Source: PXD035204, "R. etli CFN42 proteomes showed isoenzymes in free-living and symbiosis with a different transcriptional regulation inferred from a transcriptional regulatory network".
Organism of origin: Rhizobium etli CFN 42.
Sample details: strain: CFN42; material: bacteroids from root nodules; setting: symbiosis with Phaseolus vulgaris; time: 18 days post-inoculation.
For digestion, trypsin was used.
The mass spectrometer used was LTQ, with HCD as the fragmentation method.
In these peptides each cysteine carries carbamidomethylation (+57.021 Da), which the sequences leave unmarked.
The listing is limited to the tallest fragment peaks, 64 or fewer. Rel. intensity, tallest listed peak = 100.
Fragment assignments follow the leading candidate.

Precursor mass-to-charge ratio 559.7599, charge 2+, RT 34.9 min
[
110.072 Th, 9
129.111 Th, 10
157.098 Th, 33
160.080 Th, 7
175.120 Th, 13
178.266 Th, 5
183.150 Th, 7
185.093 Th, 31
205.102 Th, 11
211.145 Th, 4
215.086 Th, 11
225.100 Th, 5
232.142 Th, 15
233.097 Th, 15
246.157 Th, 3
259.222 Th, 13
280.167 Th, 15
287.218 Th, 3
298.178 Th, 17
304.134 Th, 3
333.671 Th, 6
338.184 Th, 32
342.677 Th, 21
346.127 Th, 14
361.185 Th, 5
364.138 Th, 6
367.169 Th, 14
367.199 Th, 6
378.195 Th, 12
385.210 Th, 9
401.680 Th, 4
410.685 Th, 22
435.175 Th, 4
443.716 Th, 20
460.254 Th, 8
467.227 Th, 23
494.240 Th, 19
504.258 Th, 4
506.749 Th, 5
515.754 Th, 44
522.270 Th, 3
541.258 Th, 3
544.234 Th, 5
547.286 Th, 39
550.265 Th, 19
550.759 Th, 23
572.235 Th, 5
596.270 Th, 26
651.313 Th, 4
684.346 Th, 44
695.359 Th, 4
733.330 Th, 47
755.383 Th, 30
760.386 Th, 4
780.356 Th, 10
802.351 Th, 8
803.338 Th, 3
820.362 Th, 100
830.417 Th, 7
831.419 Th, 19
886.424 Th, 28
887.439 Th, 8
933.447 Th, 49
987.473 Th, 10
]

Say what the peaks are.
110.072	Imm-H
175.120	y_1
205.102	a_2
215.086	b_2-H2O
232.142	y_2
233.097	b_2
304.134	internal TMA
333.671	y_6-H2O^2
342.677	y_6^2
346.127	b_3-H2O
361.185	y_3
364.138	b_3
378.195	y_7^2
435.175	b_4
443.716	y_8^2
460.254	y_4
494.240	y_9^2
547.286	y_5
550.759	parent-H2O^2
572.235	b_5
684.346	y_6
755.383	y_7
886.424	y_8
987.473	y_9

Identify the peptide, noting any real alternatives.
MTMAHSVEGR 0.99
Probable co-eluting peptide: SPLSHEEYR [z=2] - b_2 185.093, b_3 298.178, y_2 338.184, b_4 385.210, y_3 467.227, b_5 522.270, y_4 596.270, b_6 651.313, y_5 733.330, b_7 780.356, y_6 820.362, y_7 933.447